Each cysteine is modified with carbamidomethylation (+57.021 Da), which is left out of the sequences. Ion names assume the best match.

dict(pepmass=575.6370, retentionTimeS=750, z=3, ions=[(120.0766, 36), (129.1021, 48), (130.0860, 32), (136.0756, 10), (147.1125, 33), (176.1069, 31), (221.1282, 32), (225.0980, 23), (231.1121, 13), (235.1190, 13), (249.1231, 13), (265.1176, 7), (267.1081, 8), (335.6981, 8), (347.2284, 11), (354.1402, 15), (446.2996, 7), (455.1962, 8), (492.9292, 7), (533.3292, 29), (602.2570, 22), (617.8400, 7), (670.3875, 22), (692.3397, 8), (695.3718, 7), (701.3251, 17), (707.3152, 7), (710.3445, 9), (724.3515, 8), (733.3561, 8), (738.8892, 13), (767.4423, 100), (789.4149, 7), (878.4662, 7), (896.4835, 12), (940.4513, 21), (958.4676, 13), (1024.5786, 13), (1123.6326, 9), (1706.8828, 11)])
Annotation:
147.11: y1+
347.23: y3+
446.30: y4+
533.33: y5+
670.39: y6+
335.70: y6++
767.44: y7+
896.48: y8+
1024.58: y9+
695.37: y12++
738.89: y13++
492.93: y13+++
789.41: y14++
249.12: b2+
602.26: b5+
701.33: b6+
958.47: b8+
733.36: b13++
129.10: y1-H2O+
130.09: y1-NH3+
878.47: y8-H2O+
617.84: y11-H2O++
231.11: b2-H2O+
940.45: b8-H2O+
724.35: b13-H2O++
221.13: a2+
225.10: int. SH
235.12: int. PH
267.11: int. HE
354.14: int. SHE
Rank 1: FTSHEVKEPHSVSLK, probability 99%
PTMs: none
Molecular formula: C77H121N21O24
Monoisotopic mass: 1723.8893 Da
Error: -0.1 ppm
Backbone bonds with an ion: 13 of 14
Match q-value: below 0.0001
Protein match: DUF974 domain-containing protein (SMACR_12072, A0A8S8ZMU1)
Protein positions: 6-20
Precursor neutral mass: 1723.889 Da

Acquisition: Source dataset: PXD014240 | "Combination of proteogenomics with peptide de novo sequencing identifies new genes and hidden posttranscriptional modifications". This sample is of Sordaria macrospora origin. Conditions of this sample: strain: R19027 (wild type); genotype: wild type; genome: PRJNA391581; material: mycelium; time: 7 days; medium: BMM liquid medium; method: trypsin digestion, pH 8. Digestion protease: trypsin.